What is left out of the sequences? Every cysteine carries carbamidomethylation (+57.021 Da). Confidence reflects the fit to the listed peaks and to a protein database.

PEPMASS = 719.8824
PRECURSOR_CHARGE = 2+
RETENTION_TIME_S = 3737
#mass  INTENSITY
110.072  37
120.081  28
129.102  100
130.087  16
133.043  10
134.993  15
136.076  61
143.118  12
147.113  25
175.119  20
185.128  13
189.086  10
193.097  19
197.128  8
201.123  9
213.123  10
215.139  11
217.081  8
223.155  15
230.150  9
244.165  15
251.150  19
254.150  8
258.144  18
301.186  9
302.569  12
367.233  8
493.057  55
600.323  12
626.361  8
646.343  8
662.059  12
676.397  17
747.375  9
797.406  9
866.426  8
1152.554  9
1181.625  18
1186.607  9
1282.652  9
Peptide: no peptide assigned

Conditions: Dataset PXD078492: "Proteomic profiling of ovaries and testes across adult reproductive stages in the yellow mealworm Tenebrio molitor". The sample was prepared from Tenebrio molitor. The sample: material: ovary; time: 1 days post-eclosion. The peptides come from proteins digested with trypsin. Instrument and fragmentation method: Q Exactive HF, HCD.